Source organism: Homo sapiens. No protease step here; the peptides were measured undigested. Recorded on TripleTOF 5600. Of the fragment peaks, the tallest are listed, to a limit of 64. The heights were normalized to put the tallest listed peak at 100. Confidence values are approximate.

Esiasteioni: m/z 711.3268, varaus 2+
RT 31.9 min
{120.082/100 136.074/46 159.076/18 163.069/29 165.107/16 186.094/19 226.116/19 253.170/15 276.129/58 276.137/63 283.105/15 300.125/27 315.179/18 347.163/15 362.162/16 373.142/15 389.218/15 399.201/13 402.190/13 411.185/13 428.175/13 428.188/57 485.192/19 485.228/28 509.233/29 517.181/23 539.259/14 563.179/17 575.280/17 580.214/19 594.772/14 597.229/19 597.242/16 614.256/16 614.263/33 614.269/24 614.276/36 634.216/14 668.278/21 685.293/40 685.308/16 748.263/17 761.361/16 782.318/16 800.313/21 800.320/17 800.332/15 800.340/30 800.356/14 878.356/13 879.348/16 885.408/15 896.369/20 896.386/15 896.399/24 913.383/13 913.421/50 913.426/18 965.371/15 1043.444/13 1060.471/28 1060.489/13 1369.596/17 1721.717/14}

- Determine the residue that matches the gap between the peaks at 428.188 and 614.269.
  With a residue mass of 186.079, tryptophan (W) matches the gap of 186.081.

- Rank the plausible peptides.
  NANQWADIFQASG (very high, 99%)

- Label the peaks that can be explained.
  120.08 = imm. F, 163.07 = y2, 283.11 = b3-17, 300.13 = b3, 362.16 = y4, 389.22 = internal IFQ, 428.19 = b4, 509.23 = y5, 597.24 = b5-17, 614.27 = b5, 668.28 = b6-17, 685.31 = b6, 782.32 = b7-18, 800.33 = b7, 896.39 = b8-17, 913.42 = b8, 1043.44 = b9-17, 1060.49 = b9

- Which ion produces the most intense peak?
  Peak at m/z 120.082, assigned imm. F: the immonium ion of phenylalanine.

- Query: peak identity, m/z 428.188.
  The annotation at m/z 428.188 is b4, which stands for the first 4 residues (NANQ), charge 1+.